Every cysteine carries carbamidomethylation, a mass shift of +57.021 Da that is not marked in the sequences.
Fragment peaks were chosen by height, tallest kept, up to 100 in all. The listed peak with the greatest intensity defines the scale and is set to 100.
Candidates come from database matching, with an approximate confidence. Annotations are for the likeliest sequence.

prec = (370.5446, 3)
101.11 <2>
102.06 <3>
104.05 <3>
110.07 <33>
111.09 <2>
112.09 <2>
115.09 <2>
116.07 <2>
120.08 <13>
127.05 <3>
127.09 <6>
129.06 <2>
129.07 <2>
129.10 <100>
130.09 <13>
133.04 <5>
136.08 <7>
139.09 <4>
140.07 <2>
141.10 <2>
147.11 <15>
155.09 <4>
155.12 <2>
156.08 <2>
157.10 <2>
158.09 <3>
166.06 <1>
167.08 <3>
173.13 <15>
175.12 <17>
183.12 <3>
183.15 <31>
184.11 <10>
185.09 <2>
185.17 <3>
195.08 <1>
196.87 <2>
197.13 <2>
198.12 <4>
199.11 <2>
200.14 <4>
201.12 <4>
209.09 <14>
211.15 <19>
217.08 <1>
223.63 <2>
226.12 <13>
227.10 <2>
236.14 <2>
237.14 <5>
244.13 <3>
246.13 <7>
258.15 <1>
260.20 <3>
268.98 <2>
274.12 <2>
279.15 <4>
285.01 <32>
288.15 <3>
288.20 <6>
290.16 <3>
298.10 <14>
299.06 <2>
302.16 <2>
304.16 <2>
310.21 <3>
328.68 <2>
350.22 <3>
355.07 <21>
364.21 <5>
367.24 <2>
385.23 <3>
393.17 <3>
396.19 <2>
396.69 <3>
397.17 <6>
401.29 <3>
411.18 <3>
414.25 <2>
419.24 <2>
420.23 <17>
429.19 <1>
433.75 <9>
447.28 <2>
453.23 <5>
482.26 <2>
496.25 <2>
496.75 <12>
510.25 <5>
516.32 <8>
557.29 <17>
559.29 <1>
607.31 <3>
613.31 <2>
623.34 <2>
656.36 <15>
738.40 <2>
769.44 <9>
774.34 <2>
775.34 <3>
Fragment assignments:
  147.11 y1 +K
  260.20 y2 +L
  420.23 y3 +C
  557.29 y4 +H
  279.15 y4^2
  656.36 y5 +V
  328.68 y5^2
  769.44 y6 +L
  385.23 y6^2
  433.75 y7^2 +P
  244.13 b2 +DK
  482.26 b8^2
  129.10 y1-H2O
  130.09 y1-NH3
  226.12 b2-H2O
  227.10 b2-NH3
  310.21 int. PLV
  350.22 int. LVH
  397.17 int. VHC
  411.18 int. HCL
  447.28 int. PLVH
  510.25 int. LVHC
  607.31 int. PLVHC
  101.11 Imm-K
  110.07 Imm-H
  133.04 Imm-C(cam)
Match: DKPLVHCLK
How sure: very high
Also possible: none found
Mods: only the fixed ones; Monoisotopic mass: 1108.6063 Da; Error: +5.1 ppm; Explained intensity: 44%; Bonds covered: 7 of 8; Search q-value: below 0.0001; Observed mass: 1108.612 Da; Residues whose order the peaks leave open: D1-K2

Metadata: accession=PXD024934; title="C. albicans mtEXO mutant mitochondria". The material is from Candida albicans. Sample details: material: isolated mitochondria; extract: FASP trypsin digest. Enzymatic digestion was performed using trypsin. Measured on LTQ Orbitrap Elite (HCD).